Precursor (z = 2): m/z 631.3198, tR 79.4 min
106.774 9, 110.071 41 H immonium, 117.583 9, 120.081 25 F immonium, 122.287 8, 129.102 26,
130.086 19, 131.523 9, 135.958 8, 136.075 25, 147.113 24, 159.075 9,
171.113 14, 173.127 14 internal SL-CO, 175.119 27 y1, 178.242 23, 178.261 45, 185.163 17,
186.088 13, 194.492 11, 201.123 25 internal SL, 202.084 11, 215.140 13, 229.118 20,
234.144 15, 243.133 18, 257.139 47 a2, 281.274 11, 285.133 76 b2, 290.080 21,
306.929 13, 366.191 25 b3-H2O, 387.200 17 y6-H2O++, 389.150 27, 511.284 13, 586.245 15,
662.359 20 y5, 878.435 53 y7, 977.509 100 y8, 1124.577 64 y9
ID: HFVSETWSLR (high, 99%)
Modified residues: none; Chemical formula: C58H84N16O16; Calculated mass: 1260.6251 Da; Error: -0.1 ppm; Bonds covered: 5 of 9; Measured neutral mass: 1260.625 Da; Residues the ladder does not order: S4-E5, T6-L9

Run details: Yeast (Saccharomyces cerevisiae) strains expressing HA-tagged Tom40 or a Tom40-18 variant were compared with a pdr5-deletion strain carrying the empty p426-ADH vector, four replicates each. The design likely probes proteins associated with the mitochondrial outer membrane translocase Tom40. Proteins were digested with trypsin. Fragmentation | HCD.